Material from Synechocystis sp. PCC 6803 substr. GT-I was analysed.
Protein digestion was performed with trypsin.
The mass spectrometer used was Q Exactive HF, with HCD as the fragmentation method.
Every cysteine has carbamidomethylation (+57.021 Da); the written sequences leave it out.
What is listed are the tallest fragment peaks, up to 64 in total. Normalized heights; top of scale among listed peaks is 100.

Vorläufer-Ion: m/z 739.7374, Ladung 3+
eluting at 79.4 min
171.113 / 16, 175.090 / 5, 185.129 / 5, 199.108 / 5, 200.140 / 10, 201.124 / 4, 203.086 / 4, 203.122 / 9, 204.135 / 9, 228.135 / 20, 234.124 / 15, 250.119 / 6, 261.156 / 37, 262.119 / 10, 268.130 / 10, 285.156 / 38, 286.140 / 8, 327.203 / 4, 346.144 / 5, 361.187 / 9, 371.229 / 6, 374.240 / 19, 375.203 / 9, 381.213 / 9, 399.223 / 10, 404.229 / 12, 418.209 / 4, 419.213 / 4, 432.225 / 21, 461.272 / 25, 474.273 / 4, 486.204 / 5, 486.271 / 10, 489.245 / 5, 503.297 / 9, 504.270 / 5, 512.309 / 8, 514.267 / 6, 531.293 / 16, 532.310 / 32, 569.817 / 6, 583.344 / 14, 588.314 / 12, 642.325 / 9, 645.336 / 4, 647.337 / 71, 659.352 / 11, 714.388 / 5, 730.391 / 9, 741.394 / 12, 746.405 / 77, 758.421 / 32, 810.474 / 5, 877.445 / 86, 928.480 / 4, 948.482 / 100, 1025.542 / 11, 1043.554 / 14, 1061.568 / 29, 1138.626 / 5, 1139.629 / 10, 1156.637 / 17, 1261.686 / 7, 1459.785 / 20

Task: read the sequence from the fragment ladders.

The precursor at m/z 739.7374, charge 3+, has a neutral mass of 2216.190 Da.

In the y series, reading runs from the C-terminus and begins at water plus a proton (19.018):
y2 204.135: +185.117 = a gap consistent with G + K
y3 261.156: +57.021 = G
y4 374.240: +113.084 = L/I
y5 461.272: +87.032 = S
y6 532.310: +71.038 = A
y7 647.337: +115.027 = D
y8 746.405: +99.068 = V
y9 877.445: +131.040 = M
y10 948.482: +71.037 = A
y11 1061.568: +113.086 = L/I
y13 1261.686: +200.118 = a gap consistent with L/I + S, or T + V
y15 1459.785: +198.099 = a gap consistent with P + T
From the last y ion to the whole peptide (MH+): 757.41 = a gap (residues unknown)

With a proton (1.007) as the starting point, the b ladder from the N-terminus reads:
b2 171.113: +170.106 = a gap consistent with A + V, or G + L/I
b3 285.156: +114.043 = N
b4 432.225: +147.069 = F
b5 531.293: +99.068 = V
b6 659.352: +128.059 = Q
b7 758.421: +99.069 = V
b? 1043.554: +285.133 = a gap consistent with E + R, or V + W
b? 1156.637: +113.083 = L/I

b 1043.554 plus y 1261.686 differs from the neutral mass plus two protons by 87.04 = S

Putting the steps together: (170.106 Da)NFVQV(198.099 Da)SLLAMVDASLG(185.117 Da). This is not a full sequence. Each L may be isoleucine.

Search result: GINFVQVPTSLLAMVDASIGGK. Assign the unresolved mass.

170.106 Da is GI, whose residues add up to 170.106.
198.099 Da is PT, whose residues add up to 198.100.
185.117 Da is GK, whose residues add up to 185.116.
Calculated mass 2216.187 Da; observed 2216.190 Da.

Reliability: 0.99
Ion assignments:
m/z 204.135: y2
m/z 261.156: y3
m/z 374.240: y4
m/z 461.272: y5
m/z 532.310: y6
m/z 647.337: y7
m/z 746.405: y8
m/z 877.445: y9
m/z 948.482: y10
m/z 1061.568: y11
m/z 1261.686: y13
m/z 1459.785: y15
m/z 730.391: y15 2+
m/z 171.113: b2
m/z 285.156: b3
m/z 432.225: b4
m/z 531.293: b5
m/z 659.352: b6
m/z 758.421: b7
m/z 1043.554: b10
m/z 1156.637: b11
m/z 268.130: b3-NH3
m/z 514.267: b5-NH3
m/z 642.325: b6-NH3
m/z 741.394: b7-NH3
m/z 1025.542: b10-H2O
m/z 1138.626: b11-H2O
m/z 404.229: a4
m/z 503.297: a5
m/z 175.090: int. AM-CO
m/z 185.129: int. LA
m/z 199.108: int. PT
m/z 200.140: int. IN-CO
m/z 201.124: int. SL
m/z 203.086: int. AM
m/z 228.135: int. IN
m/z 234.124: int. NF-CO
m/z 262.119: int. NF
m/z 286.140: int. PTS
m/z 327.203: int. VQV
m/z 346.144: int. MVD
m/z 361.187: int. NFV
m/z 375.203: int. INF
m/z 399.223: int. PTSL
m/z 474.273: int. INFV
m/z 489.245: int. NFVQ
m/z 512.309: int. PTSLL
m/z 583.344: int. PTSLLA